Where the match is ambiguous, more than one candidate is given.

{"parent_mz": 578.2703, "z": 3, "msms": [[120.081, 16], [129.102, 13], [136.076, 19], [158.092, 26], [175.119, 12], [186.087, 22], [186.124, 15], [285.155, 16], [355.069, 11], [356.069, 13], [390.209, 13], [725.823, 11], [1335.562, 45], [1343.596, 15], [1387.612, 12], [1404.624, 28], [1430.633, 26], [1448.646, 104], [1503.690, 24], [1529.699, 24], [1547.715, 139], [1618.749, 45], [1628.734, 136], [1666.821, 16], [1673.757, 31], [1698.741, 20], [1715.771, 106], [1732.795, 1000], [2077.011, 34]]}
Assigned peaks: 175.119 y1, 390.209 y3, 1335.562 y11, 1448.646 y12, 1547.715 y13, 1618.749 y14, 186.087 b2, 285.155 b3, 1343.596 b12, 1430.633 b13, 1529.699 y13-18, 158.092 a2, 1732.795 precursor, 120.081 F immonium, 136.076 Y immonium
Top candidate: NAVITVPAYFNDSQR with a calcium ion in place of two protons (+37.947 Da) (unlocalised)
Assignment confidence: 90%
Precursor neutral mass: 1731.789 Da

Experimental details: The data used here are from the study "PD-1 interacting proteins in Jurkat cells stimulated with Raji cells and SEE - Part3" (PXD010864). Organism of origin: Homo sapiens. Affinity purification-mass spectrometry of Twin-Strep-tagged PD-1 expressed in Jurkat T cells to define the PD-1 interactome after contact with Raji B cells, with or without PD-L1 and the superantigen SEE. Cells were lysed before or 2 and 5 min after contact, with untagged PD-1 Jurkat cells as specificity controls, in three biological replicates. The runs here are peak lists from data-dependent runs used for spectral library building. Conditions of this sample: strain: Jurkat T cells with Raji B cells; material: cell lysate; extract: Strep-Tactin affinity purification of PD-1 complexes. Cleavage enzyme: trypsin. Run on Orbitrap Fusion Lumos. Charge deconvolution was applied to those fragments whose charge was readable.